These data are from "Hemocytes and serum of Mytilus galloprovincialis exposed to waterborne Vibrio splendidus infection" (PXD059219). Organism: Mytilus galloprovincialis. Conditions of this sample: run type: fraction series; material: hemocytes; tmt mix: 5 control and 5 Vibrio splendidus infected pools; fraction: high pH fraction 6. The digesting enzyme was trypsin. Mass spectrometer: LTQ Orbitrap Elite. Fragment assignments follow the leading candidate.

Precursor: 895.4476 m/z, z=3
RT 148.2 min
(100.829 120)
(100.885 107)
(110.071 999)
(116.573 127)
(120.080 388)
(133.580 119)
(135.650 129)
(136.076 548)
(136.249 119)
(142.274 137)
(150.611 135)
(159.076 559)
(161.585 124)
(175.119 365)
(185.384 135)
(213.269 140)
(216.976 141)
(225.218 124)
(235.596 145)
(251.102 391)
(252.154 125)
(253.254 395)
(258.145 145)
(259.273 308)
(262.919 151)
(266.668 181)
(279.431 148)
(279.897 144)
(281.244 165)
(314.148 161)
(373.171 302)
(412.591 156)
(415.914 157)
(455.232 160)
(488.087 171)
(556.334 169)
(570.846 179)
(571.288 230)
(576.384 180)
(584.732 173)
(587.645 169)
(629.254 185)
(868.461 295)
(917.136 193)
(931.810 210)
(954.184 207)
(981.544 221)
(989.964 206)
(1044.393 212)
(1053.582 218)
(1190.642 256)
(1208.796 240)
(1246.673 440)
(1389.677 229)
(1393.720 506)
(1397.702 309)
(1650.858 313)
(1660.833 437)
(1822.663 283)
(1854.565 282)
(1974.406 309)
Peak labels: imm H (110.07); imm F (120.08); imm Y (136.08); b2 (159.08); y1 (175.12); b3 (258.15); b4 (373.17); y8 (868.46); y9 (981.54); y12 (1246.67); y13 (1393.72)
Rank 1: TGVDYFTVAAHEFGHALGLGHSEIR - 90%
PTMs: none | Chemical formula: C121H178N34O36 | Monoisotopic mass: 2683.3143 Da | Precursor mass error: +2.5 ppm | Explained intensity: 33% | Cleavages seen: 8 of 24 | From protein: Matrix metalloproteinase-14 (Membrane-inserted) (MGAL_10B064187, A0A8B6GWE8) | Position in protein: 204-228 | Taxon: Mytilus galloprovincialis | Measured neutral mass: 2683.321 Da | Stretches of unproven order: T1-G2, Y5-E12, G14-A16, G18-I24